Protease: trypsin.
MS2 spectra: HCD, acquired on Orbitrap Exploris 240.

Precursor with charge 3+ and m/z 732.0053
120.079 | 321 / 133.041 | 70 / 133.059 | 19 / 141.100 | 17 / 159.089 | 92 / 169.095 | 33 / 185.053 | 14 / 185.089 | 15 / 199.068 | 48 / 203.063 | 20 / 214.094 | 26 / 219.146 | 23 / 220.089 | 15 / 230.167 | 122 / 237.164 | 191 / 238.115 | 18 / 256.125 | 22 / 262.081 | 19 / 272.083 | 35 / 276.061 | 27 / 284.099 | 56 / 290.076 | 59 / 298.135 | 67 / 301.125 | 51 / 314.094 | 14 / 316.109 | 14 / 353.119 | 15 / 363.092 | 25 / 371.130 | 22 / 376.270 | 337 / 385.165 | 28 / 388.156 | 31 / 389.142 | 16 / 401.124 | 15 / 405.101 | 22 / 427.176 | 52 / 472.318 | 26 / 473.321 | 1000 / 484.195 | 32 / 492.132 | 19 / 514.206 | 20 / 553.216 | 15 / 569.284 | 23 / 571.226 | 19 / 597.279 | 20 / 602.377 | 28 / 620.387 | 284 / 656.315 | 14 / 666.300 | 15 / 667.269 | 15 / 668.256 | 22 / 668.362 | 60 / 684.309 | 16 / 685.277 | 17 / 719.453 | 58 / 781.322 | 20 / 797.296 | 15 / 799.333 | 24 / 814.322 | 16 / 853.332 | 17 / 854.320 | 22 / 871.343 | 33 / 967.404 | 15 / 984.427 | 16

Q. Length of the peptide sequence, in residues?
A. Peptide length = 17 residues.

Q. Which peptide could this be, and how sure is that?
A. WNSPAEEGLSDC[Carbamidomethyl]EVFPK[TMT6plex]
Certainty: 99%

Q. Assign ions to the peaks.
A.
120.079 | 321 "F immonium" / 133.041 | 70 "C(cam) immonium" / 133.059 | 19 "unknown" / 141.100 | 17 "internal PA-28" / 159.089 | 92 "W immonium" / 169.095 | 33 "internal PA" / 185.053 | 14 "internal SD-18" / 185.089 | 15 "internal SP" / 199.068 | 48 "unknown" / 203.063 | 20 "internal SD" / 214.094 | 26 "unknown" / 219.146 | 23 "unknown" / 220.089 | 15 "unknown" / 230.167 | 122 "whole tag" / 237.164 | 191 "y2^2+" / 238.115 | 18 "internal SPA-18" / 256.125 | 22 "internal SPA" / 262.081 | 19 "internal C[Carbamidomethyl]E-28" / 272.083 | 35 "unknown" / 276.061 | 27 "internal DC[Carbamidomethyl]" / 284.099 | 56 "b2-17" / 290.076 | 59 "internal C[Carbamidomethyl]E" / 298.135 | 67 "internal PAE" / 301.125 | 51 "b2" / 314.094 | 14 "unknown" / 316.109 | 14 "internal EEG" / 353.119 | 15 "unknown" / 363.092 | 25 "internal SDC[Carbamidomethyl]" / 371.130 | 22 "b3-17" / 376.270 | 337 "y1" / 385.165 | 28 "internal SPAE" / 388.156 | 31 "b3" / 389.142 | 16 "internal C[Carbamidomethyl]EV" / 401.124 | 15 "unknown" / 405.101 | 22 "internal DC[Carbamidomethyl]E" / 427.176 | 52 "internal PAEE" / 472.318 | 26 "unknown" / 473.321 | 1000 "y2" / 484.195 | 32 "internal PAEEG" / 492.132 | 19 "internal SDC[Carbamidomethyl]E" / 514.206 | 20 "unknown" / 553.216 | 15 "unknown" / 569.284 | 23 "unknown" / 571.226 | 19 "unknown" / 597.279 | 20 "y8-17^2+" / 602.377 | 28 "y3-18" / 620.387 | 284 "y3" / 656.315 | 14 "unknown" / 666.300 | 15 "unknown" / 667.269 | 15 "b6-18" / 668.256 | 22 "b6-17" / 668.362 | 60 "unknown" / 684.309 | 16 "unknown" / 685.277 | 17 "b6" / 719.453 | 58 "y4" / 781.322 | 20 "unknown" / 797.296 | 15 "b7-17" / 799.333 | 24 "unknown" / 814.322 | 16 "b7" / 853.332 | 17 "b8-18" / 854.320 | 22 "b8-17" / 871.343 | 33 "b8" / 967.404 | 15 "b9-17" / 984.427 | 16 "b9"